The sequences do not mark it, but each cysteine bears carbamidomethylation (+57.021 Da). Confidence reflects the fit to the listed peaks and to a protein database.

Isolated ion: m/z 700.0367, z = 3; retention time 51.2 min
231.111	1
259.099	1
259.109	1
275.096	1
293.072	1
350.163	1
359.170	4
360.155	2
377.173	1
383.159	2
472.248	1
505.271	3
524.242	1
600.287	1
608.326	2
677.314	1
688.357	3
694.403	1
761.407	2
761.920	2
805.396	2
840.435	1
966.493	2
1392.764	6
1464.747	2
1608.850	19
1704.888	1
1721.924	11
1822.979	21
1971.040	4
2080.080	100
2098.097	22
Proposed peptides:
  QFTISEGHLIVRPDQMVK (0.90)
Modifications: none
Molecular formula: C93H152N26O27S
Calculated monoisotopic mass: 2097.1041 Da
Matched intensity: 43%
Backbone bonds with an ion: 7 of 17
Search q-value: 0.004
Peak identities: 259.109: b2-NH3; 359.170: b3-H2O; 360.155: b3-NH3; 377.173: b3; 472.248: b4-H2O; 505.271: y4; 608.326: y16(3+); 761.407: y13(2+); 1392.764: y12; 1608.850: y14; 1704.888: b15-NH3; 1721.924: b15; 1822.979: y16; 2098.097: precursor

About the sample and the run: The peptides result from digestion with trypsin.